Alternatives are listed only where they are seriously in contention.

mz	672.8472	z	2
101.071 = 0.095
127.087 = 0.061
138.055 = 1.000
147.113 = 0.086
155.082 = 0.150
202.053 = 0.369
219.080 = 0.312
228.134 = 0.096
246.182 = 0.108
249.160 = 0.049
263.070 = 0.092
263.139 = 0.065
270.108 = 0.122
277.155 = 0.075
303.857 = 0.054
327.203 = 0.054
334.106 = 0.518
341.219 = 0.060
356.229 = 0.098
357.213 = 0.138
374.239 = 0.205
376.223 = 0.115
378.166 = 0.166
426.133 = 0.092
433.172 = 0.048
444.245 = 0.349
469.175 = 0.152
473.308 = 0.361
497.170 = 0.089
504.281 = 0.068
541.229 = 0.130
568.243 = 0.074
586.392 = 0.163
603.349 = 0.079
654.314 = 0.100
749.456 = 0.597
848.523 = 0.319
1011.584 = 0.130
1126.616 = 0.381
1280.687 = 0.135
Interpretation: AM(+15.99)DYVYIVQVK
How sure: 99%
Modified residues: oxidation on M2
Chemical formula: C62H97N13O18S
Theoretical neutral mass: 1343.6795 Da
Error: +0.2 ppm
Share of listed intensity explained: 70%
Backbone bonds with an ion: 9 of 10
Neutral mass: 1343.680 Da
Fragment matches: 101.071: Imm-Q, 147.113: y1, 155.082: b2-CH4SO, 219.080: b2, 228.134: VQ internal, 246.182: y2, 249.160: YI-CO internal, 263.070: M(+15.99)D internal, 263.139: YV internal, 270.108: b3-CH4SO, 277.155: YI internal, 327.203: VQV internal, 334.106: b3, 341.219: IVQ internal, 356.229: y3-H2O, 357.213: y3-NH3, 374.239: y3, 376.223: VYI internal, 378.166: DYV internal, 426.133: M(+15.99)DY internal, 433.172: b4-CH4SO, 469.175: a4, 473.308: y4, 497.170: b4, 504.281: YIVQ internal, 541.229: DYVY internal, 586.392: y5, 749.456: y6, 848.523: y7, 1011.584: y8, 1126.616: y9

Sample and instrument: The sample derives from Candidatus Nitrosocaldus cavascurensis. The study investigates the subunit composition of the archaeal ammonia monooxygenase (AMO) complex using blue-native PAGE complexome profiling of membrane protein complexes. This dataset covers the thermophilic ammonia-oxidizing archaeon Nitrosocaldus cavascurensis, grown as a bioreactor batch culture; selected gel bands from one membrane preparation were analysed by mass spectrometry. Sample conditions: material: cell membrane fraction; medium: freshwater medium with 1 mM ammonium chloride and 1 mM pyruvate; setting: bioreactor batch culture at 68 °C, pH 7.0; extract: n-dodecyl-beta-D-maltoside solubilized membrane proteins, blue-native PAGE gel bands. The proteins underwent trypsin digestion. Analysis was carried out on Q Exactive HF. Peaks come from MaxQuant's processed lists, in which most multiply charged fragments are given as 1+.